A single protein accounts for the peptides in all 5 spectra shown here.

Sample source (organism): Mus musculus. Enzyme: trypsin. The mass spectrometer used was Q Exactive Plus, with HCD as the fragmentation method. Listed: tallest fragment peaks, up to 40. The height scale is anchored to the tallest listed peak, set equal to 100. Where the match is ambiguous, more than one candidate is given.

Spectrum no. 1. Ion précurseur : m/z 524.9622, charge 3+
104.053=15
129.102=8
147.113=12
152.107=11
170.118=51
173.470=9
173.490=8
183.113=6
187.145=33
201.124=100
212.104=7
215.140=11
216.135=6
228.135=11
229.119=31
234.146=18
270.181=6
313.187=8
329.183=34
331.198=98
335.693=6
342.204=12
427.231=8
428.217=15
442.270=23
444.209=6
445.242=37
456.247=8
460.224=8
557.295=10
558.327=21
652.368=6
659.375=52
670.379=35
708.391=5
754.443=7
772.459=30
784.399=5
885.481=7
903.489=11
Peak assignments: {"147.113": "y1 +K", "234.146": "y2 +S", "331.198": "y3 +P", "445.242": "y4 +N", "558.327": "y5 +I", "659.375": "y6 +T", "772.459": "y7 +L", "229.119": "b2 +DL", "342.204": "b3 +I", "456.247": "b4 +N", "670.379": "b5 +K(hib)", "335.693": "b5++", "129.102": "y1-H2O", "216.135": "y2-H2O", "313.187": "y3-H2O", "427.231": "y4-H2O", "428.217": "y4-NH3", "754.443": "y7-H2O", "885.481": "y8-H2O", "652.368": "b5-H2O", "784.399": "b6-NH3", "201.124": "a2", "187.145": "internal LT-CO", "212.104": "internal NP", "215.140": "internal LT", "228.135": "internal IN", "329.183": "internal NK(hib)", "442.270": "internal INK(hib)", "460.224": "internal NK(hib)M", "104.053": "imm(M)"}
Likeliest peptide: DLINK(hib)MLTINPSK
Chance of being right: 0.90

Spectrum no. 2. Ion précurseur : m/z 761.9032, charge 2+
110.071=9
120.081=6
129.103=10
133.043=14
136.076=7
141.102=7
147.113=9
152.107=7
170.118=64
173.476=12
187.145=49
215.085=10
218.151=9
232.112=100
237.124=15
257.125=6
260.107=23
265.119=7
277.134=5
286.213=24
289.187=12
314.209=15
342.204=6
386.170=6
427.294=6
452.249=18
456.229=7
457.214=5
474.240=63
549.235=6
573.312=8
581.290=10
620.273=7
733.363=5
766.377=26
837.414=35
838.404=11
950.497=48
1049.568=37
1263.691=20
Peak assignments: {"147.113": "y1 +K", "218.151": "y2 +A", "289.187": "y3 +A", "452.249": "y4 +Y", "581.290": "y5 +E", "766.377": "y7 +GQ", "837.414": "y8 +A", "950.497": "y9 +L", "1049.568": "y10 +V", "1263.691": "y11 +K(hib)", "260.107": "b2 +C(cam)V", "474.240": "b3 +K(hib)", "573.312": "b4 +V", "129.103": "y1-H2O", "456.229": "b3-H2O", "457.214": "b3-NH3", "133.043": "a1", "232.112": "a2", "257.125": "internal AGQ", "286.213": "internal VK(hib)-CO", "314.209": "internal VK(hib)", "386.170": "internal AGQE", "427.294": "internal K(hib)VL", "136.076": "imm(Y)"}
Likeliest peptide: C(cam)VK(hib)VLAGQEYAAK
Chance of being right: 0.90

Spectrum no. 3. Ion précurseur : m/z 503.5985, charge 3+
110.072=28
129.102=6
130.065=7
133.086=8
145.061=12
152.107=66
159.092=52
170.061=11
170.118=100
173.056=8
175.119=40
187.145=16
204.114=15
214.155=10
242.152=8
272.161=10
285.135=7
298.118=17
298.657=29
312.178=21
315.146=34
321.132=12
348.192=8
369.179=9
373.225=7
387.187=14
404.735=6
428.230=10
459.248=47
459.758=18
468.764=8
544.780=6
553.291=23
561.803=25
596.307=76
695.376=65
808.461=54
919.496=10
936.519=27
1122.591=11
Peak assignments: {"175.119": "y1 +R", "312.178": "y2 +H", "459.248": "y3 +F", "596.307": "y4 +H", "298.657": "y4++", "695.376": "y5 +V", "348.192": "y5++", "808.461": "y6 +I", "404.735": "y6++", "936.519": "y7 +Q", "468.764": "y7++", "1122.591": "y8 +W", "561.803": "y8++", "173.056": "b2 +DG", "387.187": "b3 +K(hib)", "919.496": "y7-NH3", "553.291": "y8-NH3++", "369.179": "b3-H2O", "145.061": "a2", "214.155": "internal QI-CO", "242.152": "internal QI", "272.161": "internal GK(hib)", "285.135": "internal HF", "315.146": "internal WQ", "428.230": "internal WQI", "110.072": "imm(H)", "159.092": "imm(W)"}
Likeliest peptide: DGK(hib)WQIVHFHR
Chance of being right: 0.90

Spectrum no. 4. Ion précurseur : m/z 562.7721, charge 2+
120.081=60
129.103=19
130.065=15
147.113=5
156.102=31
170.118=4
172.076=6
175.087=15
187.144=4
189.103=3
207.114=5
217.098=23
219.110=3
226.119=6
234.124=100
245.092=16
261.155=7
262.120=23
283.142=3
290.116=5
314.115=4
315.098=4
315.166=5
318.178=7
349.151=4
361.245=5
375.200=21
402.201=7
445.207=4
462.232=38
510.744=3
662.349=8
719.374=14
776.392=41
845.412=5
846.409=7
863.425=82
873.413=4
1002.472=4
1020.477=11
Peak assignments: {"147.113": "y1 +K", "261.155": "y2 +N", "318.178": "y3 +G", "375.200": "y4 +G", "462.232": "y5 +S", "662.349": "y6 +K(lac)", "719.374": "y7 +G", "776.392": "y8 +G", "863.425": "y9 +S", "262.120": "b2 +NF", "349.151": "b3 +S", "129.103": "y1-H2O", "445.207": "y5-NH3", "845.412": "y9-H2O", "245.092": "b2-NH3", "234.124": "a2", "315.166": "internal GGK(lac)", "402.201": "internal SGGK(lac)", "120.081": "imm(F)"}
Likeliest peptide: NFSGGK(lac)SGGNK
Chance of being right: 0.90

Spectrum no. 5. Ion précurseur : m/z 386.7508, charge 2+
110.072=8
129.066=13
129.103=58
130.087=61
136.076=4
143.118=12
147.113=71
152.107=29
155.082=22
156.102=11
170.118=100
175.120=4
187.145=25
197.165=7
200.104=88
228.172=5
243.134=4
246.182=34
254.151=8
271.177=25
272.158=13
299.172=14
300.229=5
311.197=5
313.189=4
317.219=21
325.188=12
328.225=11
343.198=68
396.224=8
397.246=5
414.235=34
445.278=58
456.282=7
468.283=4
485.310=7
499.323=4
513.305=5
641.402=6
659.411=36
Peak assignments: {"147.113": "y1 +K", "246.182": "y2 +V", "317.219": "y3 +A", "445.278": "y5 +GA", "659.411": "y6 +K(hib)", "328.225": "b2 +LK(hib)", "456.282": "b4 +GA", "129.103": "y1-H2O", "130.087": "y1-NH3", "228.172": "y2-H2O", "311.197": "b2-NH3", "300.229": "a2", "200.104": "internal GAA", "299.172": "internal GAAV", "343.198": "internal K(hib)GA", "414.235": "internal K(hib)GAA"}
Likeliest peptide: LK(hib)GAAVK
Chance of being right: 0.90

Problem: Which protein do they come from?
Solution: Calcium/calmodulin-dependent protein kinase type II subunit alpha (Camk2a, P11798).

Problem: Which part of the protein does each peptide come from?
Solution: CVKVLAGQEYAAK (30-42), LKGAAVK (147-153), DLINKMLTINPSK (246-258), NFSGGKSGGNK (312-322), DGKWQIVHFHR (459-469).

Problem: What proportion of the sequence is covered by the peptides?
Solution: 12% coverage, from 55 of 478 residues.